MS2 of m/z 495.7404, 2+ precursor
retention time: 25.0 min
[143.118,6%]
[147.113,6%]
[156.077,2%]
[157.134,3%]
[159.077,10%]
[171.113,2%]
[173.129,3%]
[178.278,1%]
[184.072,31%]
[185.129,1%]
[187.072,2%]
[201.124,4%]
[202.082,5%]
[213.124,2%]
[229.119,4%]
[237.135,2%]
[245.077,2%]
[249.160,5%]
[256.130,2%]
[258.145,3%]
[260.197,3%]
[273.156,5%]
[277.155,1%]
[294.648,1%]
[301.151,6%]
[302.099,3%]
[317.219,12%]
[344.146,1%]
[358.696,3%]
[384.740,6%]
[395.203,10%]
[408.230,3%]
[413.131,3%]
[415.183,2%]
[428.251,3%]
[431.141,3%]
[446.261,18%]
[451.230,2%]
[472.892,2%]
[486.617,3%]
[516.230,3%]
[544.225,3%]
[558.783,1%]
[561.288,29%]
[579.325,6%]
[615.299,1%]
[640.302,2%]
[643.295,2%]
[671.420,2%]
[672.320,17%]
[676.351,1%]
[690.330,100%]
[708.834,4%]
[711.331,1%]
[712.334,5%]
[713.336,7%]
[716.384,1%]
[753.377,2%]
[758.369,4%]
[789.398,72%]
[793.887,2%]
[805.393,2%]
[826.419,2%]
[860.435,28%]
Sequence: (carb)-SAVEDEGLK (fairly confident)
Mass error: -0.3 ppm | Share of listed intensity explained: 79% | Backbone bonds with an ion: 8 of 8 | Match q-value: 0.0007
Identified fragments: 143.118 -> internal AV-CO; 147.113 -> y1; 159.077 -> internal EG-CO; 171.113 -> internal AV; 184.072 -> b2-H2O; 187.072 -> internal EG; 201.124 -> internal VE-CO; 202.082 -> b2; 229.119 -> internal VE; 245.077 -> internal ED; 260.197 -> y2; 273.156 -> a3; 301.151 -> b3; 302.099 -> internal DEG; 317.219 -> y3; 344.146 -> internal VED; 395.203 -> y7^2; 415.183 -> internal AVED; 428.251 -> y4-H2O; 431.141 -> internal EDEG; 446.261 -> y4; 561.288 -> y5; 672.320 -> y6-H2O; 690.330 -> y6; 789.398 -> y7; 860.435 -> y8

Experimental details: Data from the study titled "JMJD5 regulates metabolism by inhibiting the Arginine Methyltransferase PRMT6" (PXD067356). The study covers Homo sapiens and Mus musculus. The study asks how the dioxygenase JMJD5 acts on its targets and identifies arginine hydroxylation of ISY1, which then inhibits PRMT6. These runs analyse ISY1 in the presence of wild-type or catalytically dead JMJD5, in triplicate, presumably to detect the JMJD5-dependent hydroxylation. The sample: genotype: JMJD5 catalytically dead mutant. The proteins had been digested by trypsin. Tandem mass spectra were obtained on Orbitrap Fusion Lumos by means of HCD fragmentation.